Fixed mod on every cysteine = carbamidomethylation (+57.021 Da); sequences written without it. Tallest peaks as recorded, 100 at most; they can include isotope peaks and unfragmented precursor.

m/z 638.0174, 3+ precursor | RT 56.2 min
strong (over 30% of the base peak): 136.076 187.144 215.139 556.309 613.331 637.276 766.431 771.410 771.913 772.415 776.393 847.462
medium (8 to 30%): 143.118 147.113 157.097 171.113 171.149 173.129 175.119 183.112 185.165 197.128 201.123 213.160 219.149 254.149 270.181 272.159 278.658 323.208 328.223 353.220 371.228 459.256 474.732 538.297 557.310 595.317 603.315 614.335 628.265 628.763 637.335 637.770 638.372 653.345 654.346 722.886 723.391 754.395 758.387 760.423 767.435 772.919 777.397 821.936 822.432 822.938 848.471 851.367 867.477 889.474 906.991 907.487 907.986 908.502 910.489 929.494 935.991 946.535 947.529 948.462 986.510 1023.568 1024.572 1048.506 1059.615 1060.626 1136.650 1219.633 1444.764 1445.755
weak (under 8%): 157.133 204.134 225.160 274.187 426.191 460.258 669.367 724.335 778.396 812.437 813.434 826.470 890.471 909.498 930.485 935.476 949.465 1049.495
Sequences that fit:
#1 VGITPPKGCLLYGPPGTGK - very high
PTMs: only the fixed ones | Molecular formula: C87H142N22O24S | Monoisotopic mass: 1911.0288 Da | Backbone bonds with an ion: 13 of 18 | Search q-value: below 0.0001 | Protein match: AAA+ ATPase domain-containing protein (100117671, A0A7M7IML9) | Taxon: Nasonia vitripennis | Neutral mass: 1911.030 Da | Order not fixed by the main ion series: P6-C9, P15-T17
Marked peaks: 136.076 Y immonium, 143.118 int. GI-CO, 147.113 y1, 157.097 b2, 171.113 int. GI, 187.144 int. IT-CO, 197.128 int. IT-H2O, 204.134 y2, 215.139 int. IT, 254.149 int. GIT-H2O, 270.181 b3, 272.159 int. GIT, 278.658 y6^2+, 323.208 int. PPK, 353.220 b4-H2O, 371.228 b4, 459.256 y5, 460.258 y5 M+1, 538.297 y6-H2O, 556.309 y6, 557.310 y6 M+1, 595.317 y7-H2O, 613.331 y7, 614.335 y7 M+1, 653.345 int. PPKGCL, 654.346 int. PPKGCL M+1, 722.886 y14^2+, 723.391 y14^2+ M+1, 758.387 y8-H2O, 771.410 y15^2+, 771.913 y15^2+ M+1, 772.415 y15^2+ M+2, 772.919 y15^2+ M+3, 776.393 y8, 777.397 y8 M+1, 778.396 y8 M+2, 821.936 y16^2+, 822.432 y16^2+ M+1, 822.938 y16^2+ M+2, 889.474 y9, 890.471 y9 M+1, 906.991 y18^2+, 907.487 y18^2+ M+1, 907.986 y18^2+ M+2, 910.489 b9, 1023.568 b10, 1024.572 b10 M+1, 1136.650 b11, 1444.764 y14, 1445.755 y14 M+1

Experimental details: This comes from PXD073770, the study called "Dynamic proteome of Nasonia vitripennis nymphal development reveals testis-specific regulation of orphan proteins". Sample from Nasonia vitripennis. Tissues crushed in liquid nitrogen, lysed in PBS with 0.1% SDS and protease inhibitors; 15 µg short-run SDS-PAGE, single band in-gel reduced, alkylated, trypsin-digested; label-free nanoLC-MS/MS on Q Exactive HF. Enzyme: trypsin. Instrument: Q Exactive HF.